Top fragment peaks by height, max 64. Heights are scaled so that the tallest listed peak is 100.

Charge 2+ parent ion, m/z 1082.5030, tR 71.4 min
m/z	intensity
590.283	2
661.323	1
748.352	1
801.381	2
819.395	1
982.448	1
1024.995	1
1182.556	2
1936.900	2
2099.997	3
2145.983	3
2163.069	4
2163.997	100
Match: DITLM[Oxidation]ASAYPEFHYQSFK
Assignment confidence: high, 90%
Modifications: oxidation on M5; Calculated mass: 2162.9983 Da; Explained intensity: 91%; Bonds covered: 6 of 17; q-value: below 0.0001; Residues the ladder does not order: I2-M5, P10-K18
Annotated peaks: 590.283 -> b5; 661.323 -> b6; 748.352 -> b7; 801.381 -> b8-H2O; 819.395 -> b8; 982.448 -> b9; 1024.995 -> y17^2; 1182.556 -> y9; 2163.997 -> p

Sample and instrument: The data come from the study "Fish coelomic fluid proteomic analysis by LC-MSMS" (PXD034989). Peptides were generated by digestion with trypsin. Instrument = timsTOF Pro.